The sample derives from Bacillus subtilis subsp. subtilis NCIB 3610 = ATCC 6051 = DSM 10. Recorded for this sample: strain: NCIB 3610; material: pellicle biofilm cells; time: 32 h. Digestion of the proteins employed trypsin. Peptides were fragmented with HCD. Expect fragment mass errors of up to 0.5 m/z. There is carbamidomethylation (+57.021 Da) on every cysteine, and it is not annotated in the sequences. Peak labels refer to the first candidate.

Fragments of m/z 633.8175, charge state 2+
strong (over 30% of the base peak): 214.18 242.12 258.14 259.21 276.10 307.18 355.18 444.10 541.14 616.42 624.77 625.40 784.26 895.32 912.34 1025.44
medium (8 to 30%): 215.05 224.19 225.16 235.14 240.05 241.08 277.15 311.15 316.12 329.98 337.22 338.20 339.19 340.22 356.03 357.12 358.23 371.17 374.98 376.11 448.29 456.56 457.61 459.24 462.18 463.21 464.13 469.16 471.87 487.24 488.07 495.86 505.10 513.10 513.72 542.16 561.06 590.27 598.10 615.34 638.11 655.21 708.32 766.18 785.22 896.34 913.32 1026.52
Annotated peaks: y2 = 307.18, y3 = 444.10, y4 = 541.14, y5 = 655.21, y6 = 784.26, y7 = 912.34, y8 = 1025.44, b2 = 242.12, b3 = 355.18, b3-H2O = 337.22, b3-NH3 = 338.20, b6-H2O = 708.32, a2 = 214.18, prec-H2O^2+ = 624.77, y4 isotope = 542.16, y6 isotope = 785.22, y7 isotope = 913.32, y8 isotope = 1026.52
Rank 1: QILQENPHCK
Probability correct: 99%
Elemental formula: C53H87N17O17S
Monoisotopic mass: 1265.6187 Da
Precursor mass error: +1.4 ppm
Protein: Transcriptional regulatory protein ComA (comA, P14204)
Species: Bacillus subtilis
Observed mass: 1265.620 Da
Order taken from the database: Q1-I2, C9-K10